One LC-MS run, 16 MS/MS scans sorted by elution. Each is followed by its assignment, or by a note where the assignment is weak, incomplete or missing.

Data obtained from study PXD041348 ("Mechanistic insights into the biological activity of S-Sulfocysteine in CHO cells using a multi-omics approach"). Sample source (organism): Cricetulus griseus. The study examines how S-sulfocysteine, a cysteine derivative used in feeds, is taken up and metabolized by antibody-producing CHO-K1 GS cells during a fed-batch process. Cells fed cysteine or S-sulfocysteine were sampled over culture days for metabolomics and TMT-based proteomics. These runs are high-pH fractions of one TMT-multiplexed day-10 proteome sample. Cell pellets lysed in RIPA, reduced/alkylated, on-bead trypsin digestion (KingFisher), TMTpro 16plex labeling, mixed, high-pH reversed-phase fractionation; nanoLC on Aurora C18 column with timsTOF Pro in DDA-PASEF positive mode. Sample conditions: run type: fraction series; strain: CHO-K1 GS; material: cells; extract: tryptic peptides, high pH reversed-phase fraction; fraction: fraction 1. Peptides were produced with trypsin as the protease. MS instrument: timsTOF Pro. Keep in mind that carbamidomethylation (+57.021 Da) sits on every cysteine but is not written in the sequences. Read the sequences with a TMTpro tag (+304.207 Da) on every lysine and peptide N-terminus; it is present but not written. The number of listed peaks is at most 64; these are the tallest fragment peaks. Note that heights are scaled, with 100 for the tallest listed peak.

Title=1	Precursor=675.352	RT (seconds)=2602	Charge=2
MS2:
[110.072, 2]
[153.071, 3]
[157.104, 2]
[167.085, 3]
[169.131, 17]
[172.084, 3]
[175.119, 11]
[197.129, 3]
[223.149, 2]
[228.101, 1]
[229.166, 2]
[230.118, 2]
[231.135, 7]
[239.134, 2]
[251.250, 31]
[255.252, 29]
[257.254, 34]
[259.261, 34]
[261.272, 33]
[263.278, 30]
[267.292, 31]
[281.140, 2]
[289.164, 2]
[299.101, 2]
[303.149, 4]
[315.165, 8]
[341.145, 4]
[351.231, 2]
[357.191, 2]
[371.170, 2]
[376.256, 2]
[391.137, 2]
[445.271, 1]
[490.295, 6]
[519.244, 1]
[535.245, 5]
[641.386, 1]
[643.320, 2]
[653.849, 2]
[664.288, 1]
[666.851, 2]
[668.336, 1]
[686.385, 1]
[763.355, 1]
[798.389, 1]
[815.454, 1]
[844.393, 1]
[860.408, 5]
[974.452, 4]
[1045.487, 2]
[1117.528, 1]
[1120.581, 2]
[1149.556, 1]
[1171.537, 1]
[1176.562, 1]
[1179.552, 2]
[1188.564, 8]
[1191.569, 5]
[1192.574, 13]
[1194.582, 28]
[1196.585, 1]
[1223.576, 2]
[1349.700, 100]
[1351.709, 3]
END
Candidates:
* ANPVEGSTDR (0.90)
Bond coverage: 6 of 9
What each peak is: 175.119 = y1, 490.295 = b2, 535.245 = y5, 664.288 = y6, 763.355 = y7, 815.454 = b5, 860.408 = y8, 974.452 = y9, 1349.700 = precursor

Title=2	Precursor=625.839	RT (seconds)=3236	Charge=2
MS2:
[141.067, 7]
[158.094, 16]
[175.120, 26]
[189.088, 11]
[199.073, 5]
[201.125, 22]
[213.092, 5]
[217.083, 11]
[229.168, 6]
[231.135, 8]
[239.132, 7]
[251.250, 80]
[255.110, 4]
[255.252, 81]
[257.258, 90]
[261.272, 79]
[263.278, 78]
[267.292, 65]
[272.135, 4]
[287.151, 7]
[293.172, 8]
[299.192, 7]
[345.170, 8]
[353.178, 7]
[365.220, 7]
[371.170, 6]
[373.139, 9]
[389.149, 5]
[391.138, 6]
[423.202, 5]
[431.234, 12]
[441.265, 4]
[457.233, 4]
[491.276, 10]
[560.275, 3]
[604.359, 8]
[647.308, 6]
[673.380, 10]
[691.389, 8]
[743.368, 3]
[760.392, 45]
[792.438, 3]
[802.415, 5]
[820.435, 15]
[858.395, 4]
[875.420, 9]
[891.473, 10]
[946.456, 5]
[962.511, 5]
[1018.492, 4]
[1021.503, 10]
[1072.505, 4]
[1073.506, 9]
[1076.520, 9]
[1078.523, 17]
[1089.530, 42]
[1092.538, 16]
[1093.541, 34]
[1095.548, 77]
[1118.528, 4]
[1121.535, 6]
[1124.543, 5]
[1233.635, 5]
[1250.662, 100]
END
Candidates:
* ADLSEAANR (0.99)
Bond coverage: 8 of 8
What each peak is: 158.094 = y1-17, 175.120 = y1, 272.135 = y2-17, 431.234 = y4, 491.276 = b2, 560.275 = y5, 604.359 = b3, 647.308 = y6, 673.380 = b4-18, 691.389 = b4, 743.368 = y7-17, 760.392 = y7, 792.438 = a5, 802.415 = b5-18, 820.435 = b5, 858.395 = y8-17, 875.420 = y8, 891.473 = b6, 962.511 = b7, 1250.662 = precursor

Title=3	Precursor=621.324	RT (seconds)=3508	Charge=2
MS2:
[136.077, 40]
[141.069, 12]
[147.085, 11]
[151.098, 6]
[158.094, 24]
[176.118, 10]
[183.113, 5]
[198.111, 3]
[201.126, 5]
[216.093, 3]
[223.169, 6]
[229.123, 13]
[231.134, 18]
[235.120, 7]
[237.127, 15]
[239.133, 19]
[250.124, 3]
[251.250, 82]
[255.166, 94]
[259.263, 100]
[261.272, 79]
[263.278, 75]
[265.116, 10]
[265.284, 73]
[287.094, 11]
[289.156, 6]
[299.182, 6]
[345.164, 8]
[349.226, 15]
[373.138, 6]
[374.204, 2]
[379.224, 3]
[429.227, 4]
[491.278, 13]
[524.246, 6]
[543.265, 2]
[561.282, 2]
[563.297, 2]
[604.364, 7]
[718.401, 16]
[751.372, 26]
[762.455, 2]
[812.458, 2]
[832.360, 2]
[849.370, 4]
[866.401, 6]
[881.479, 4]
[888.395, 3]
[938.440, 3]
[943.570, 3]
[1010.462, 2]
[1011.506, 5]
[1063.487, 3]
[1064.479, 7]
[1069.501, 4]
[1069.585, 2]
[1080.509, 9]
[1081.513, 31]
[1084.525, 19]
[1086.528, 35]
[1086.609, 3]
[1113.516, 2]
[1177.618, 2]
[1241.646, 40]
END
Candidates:
* ADINYEGR (0.80)
What each peak is: 136.077 = imm. Y, 158.094 = y1-17, 491.278 = b2, 524.246 = y4, 604.364 = b3, 718.401 = b4, 751.372 = y6, 849.370 = y7-17, 866.401 = y7, 1241.646 = precursor

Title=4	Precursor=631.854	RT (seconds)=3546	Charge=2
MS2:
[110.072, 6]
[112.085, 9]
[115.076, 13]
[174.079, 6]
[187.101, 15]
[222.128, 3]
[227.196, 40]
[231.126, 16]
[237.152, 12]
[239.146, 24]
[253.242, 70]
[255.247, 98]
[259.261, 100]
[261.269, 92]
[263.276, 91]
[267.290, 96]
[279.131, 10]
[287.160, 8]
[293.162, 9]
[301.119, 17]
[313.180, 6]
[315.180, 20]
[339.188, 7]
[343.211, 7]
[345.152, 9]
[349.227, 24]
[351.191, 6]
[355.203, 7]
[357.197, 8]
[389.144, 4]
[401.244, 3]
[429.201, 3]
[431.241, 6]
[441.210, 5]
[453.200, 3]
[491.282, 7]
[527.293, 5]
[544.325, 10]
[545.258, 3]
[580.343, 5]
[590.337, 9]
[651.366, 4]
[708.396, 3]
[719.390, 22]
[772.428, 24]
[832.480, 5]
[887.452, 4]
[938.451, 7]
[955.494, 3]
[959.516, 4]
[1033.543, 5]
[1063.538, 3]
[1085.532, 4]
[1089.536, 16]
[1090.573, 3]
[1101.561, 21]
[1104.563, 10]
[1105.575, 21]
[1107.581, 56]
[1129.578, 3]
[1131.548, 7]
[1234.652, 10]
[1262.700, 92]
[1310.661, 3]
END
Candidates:
* ADVELQQR (0.45)
What each peak is: 431.241 = y3, 491.282 = b2, 527.293 = y4-17, 544.325 = y4, 590.337 = b3, 719.390 = b4, 772.428 = y6, 832.480 = b5, 887.452 = y7, 1262.700 = precursor

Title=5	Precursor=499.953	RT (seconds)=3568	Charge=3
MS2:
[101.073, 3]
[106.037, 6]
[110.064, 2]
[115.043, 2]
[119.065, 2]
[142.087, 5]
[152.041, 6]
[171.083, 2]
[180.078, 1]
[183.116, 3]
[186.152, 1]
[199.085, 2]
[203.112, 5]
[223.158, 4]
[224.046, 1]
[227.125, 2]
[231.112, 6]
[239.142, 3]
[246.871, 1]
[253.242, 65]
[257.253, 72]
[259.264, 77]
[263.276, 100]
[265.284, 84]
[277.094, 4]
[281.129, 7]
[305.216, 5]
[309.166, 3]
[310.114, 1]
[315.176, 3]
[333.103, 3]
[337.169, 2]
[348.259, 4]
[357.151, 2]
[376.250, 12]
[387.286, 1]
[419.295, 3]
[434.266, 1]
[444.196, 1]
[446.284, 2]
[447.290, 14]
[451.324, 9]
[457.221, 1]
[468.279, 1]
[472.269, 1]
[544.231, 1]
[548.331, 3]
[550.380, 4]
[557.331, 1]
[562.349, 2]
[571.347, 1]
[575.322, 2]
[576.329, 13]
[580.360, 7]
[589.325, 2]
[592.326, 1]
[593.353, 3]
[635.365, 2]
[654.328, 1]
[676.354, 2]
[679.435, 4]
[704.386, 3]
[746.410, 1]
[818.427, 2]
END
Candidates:
* AAEQDVEK (0.90)
Bond coverage: 6 of 7
What each peak is: 305.216 = tag ion, 348.259 = a1, 376.250 = b1, 419.295 = a2, 447.290 = b2, 548.331 = a3, 562.349 = y2-18, 576.329 = b3, 580.360 = y2, 679.435 = y3, 704.386 = b4

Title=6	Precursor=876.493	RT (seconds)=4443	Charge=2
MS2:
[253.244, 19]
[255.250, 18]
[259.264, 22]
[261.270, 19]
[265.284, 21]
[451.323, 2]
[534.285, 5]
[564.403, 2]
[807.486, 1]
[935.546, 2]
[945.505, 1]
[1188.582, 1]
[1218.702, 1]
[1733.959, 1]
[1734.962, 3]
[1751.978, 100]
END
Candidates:
* NDPSVQQDIK (0.90)
Bond coverage: 5 of 9
What each peak is: 451.323 = y1, 534.285 = b2, 564.403 = y2, 807.486 = y4, 935.546 = y5, 945.505 = b6, 1188.582 = b8, 1218.702 = y8, 1751.978 = precursor

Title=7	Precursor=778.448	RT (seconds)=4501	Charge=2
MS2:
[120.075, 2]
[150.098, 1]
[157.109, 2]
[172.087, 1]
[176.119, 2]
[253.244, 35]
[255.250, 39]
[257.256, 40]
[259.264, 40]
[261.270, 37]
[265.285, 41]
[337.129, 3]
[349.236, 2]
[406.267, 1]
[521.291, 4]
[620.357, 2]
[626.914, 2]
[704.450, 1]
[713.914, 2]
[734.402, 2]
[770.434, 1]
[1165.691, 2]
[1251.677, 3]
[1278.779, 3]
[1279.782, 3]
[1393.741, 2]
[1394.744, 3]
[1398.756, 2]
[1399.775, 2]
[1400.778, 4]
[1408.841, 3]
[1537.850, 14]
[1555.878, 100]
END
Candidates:
* TDVNKIEE (0.85)
Bond coverage: 6 of 7
What each peak is: 406.267 = b1, 521.291 = b2, 620.357 = b3, 734.402 = b4, 1279.782 = b6, 1408.841 = b7, 1555.878 = precursor

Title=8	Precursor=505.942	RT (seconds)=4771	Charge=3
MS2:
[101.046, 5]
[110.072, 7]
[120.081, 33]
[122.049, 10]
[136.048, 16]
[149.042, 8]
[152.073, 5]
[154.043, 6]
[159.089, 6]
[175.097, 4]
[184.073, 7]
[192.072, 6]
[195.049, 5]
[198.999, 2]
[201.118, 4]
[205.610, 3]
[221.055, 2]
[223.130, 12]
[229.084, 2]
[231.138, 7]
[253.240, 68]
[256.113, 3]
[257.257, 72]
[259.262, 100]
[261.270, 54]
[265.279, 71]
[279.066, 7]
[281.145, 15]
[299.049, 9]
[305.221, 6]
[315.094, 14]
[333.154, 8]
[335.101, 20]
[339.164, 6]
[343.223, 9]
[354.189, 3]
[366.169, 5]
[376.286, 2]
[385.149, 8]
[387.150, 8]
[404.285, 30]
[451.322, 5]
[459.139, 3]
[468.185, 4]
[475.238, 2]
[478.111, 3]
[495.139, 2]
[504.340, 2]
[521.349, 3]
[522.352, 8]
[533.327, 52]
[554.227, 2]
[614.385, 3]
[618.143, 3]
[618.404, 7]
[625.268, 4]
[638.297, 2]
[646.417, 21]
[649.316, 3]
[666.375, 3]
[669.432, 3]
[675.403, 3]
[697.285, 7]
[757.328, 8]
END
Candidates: no confident match

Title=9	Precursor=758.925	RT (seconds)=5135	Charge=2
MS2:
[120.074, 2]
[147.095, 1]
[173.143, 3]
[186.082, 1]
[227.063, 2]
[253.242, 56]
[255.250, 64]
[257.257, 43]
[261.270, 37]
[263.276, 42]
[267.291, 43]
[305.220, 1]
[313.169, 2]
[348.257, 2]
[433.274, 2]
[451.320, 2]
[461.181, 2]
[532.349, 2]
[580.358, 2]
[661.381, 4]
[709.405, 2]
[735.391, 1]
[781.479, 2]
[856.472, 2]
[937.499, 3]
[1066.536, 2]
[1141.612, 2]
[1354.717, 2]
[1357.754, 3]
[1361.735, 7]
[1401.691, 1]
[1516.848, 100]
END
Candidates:
* AGVEFEEK (0.90)
Bond coverage: 7 of 7
What each peak is: 348.257 = a1, 433.274 = b2, 451.320 = y1, 532.349 = b3, 580.358 = y2, 661.381 = b4, 709.405 = y3, 856.472 = y4, 937.499 = b6, 1066.536 = b7, 1141.612 = y7, 1516.848 = precursor

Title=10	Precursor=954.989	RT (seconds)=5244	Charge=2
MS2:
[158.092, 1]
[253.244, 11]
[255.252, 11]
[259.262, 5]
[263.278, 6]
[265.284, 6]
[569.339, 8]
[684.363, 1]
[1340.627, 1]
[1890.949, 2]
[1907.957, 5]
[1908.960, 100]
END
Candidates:
* GEATNGYLDDPTVPR (0.60)
What each peak is: 158.092 = y1-17, 569.339 = y5, 684.363 = y6, 1340.627 = b10, 1908.960 = precursor

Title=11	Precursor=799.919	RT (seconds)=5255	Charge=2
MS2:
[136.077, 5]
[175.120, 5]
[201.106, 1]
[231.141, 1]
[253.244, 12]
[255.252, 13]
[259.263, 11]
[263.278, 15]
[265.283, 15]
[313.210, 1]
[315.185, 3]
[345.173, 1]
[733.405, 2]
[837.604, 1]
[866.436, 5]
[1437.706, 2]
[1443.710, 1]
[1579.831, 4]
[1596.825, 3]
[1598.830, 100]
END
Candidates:
* LAEDGYSGVEVR (0.60)
What each peak is: 136.077 = imm. Y, 175.120 = y1, 733.405 = b4, 866.436 = y8, 1598.830 = precursor

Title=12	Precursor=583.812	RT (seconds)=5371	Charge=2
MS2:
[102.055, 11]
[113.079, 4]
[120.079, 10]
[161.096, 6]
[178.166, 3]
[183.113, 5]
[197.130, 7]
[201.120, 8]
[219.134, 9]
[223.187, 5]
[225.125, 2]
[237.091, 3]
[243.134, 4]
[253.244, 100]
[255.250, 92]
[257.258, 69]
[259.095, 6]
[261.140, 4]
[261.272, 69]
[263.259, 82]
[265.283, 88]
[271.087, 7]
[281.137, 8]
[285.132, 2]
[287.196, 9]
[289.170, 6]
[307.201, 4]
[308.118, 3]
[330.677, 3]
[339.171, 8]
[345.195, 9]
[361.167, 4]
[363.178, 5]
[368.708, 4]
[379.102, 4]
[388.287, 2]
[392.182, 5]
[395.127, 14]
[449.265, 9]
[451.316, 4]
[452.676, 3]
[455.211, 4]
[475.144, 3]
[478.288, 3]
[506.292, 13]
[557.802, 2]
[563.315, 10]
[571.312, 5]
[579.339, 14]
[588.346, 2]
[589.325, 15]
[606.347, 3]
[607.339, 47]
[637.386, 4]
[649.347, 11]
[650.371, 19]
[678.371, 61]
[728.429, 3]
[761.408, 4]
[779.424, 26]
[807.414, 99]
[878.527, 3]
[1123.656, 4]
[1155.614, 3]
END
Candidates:
* GSGTAEVEL (0.98)
Bond coverage: 6 of 8
What each peak is: 102.055 = imm. E, 243.134 = y2-18, 261.140 = y2, 449.265 = b2, 478.288 = a3, 506.292 = b3, 579.339 = a4, 589.325 = b4-18, 607.339 = b4, 678.371 = b5, 779.424 = a6, 807.414 = b6

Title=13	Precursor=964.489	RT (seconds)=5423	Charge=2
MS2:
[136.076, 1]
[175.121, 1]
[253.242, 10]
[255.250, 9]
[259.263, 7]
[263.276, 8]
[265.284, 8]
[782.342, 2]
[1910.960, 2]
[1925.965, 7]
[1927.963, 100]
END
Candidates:
* NTGDIIIDGGNSEYR (0.60)
What each peak is: 136.076 = imm. Y, 175.121 = y1, 782.342 = y7, 1927.963 = precursor

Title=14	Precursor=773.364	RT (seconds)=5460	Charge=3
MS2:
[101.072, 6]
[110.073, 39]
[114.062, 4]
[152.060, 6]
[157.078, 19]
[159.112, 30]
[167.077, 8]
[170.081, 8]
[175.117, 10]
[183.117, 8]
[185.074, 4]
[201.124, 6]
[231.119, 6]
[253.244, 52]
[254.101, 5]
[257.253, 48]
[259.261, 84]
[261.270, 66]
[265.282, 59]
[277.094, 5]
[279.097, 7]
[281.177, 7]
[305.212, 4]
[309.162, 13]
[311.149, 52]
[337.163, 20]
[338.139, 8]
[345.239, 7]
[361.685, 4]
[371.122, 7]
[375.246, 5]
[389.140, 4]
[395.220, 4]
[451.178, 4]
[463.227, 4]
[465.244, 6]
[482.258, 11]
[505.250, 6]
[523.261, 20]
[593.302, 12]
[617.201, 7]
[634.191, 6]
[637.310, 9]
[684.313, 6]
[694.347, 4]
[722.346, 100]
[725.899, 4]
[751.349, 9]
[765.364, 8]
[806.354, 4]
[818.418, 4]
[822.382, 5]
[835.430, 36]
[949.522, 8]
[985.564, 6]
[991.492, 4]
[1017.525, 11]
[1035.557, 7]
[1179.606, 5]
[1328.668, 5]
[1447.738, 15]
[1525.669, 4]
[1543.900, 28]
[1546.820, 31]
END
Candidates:
* CQEILSVDCSANNPAQAH (0.99)
Bond coverage: 10 of 17
What each peak is: 101.072 = imm. Q, 110.073 = imm. H, 114.062 = y2^2+, 305.212 = tag ion, 337.163 = y3-18, 465.244 = b1, 523.261 = y5, 593.302 = b2, 637.310 = y6, 694.347 = a3, 722.346 = b3, 751.349 = y7, 822.382 = y8, 835.430 = b4, 1017.525 = b6-18, 1035.557 = b6

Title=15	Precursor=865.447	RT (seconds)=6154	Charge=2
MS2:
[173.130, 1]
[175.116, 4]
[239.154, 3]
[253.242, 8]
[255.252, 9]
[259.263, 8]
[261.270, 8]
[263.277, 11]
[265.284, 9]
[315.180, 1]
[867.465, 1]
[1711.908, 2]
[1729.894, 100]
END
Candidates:
* GGLSFETTEESLR (0.60)
What each peak is: 175.116 = y1, 1729.894 = precursor

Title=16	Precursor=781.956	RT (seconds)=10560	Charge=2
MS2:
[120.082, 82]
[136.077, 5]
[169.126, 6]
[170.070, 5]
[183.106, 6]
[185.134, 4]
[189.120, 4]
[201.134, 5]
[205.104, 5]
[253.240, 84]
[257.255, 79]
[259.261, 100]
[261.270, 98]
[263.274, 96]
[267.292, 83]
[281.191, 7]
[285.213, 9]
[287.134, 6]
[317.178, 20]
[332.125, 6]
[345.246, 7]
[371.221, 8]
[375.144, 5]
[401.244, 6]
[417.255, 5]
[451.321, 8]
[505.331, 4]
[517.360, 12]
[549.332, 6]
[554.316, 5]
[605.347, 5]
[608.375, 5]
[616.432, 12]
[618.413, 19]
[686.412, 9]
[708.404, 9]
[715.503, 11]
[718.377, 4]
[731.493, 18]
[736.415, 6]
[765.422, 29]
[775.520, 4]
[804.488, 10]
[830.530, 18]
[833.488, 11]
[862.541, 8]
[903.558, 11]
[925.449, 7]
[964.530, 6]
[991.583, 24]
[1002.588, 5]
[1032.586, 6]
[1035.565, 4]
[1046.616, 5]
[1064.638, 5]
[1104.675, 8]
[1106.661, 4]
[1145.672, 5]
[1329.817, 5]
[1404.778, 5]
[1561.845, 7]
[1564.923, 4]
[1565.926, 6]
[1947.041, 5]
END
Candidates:
* TVLIMELINNV (0.65)
What each peak is: 505.331 = b2, 618.413 = b3, 731.493 = b4, 862.541 = b5, 991.583 = b6, 1104.675 = b7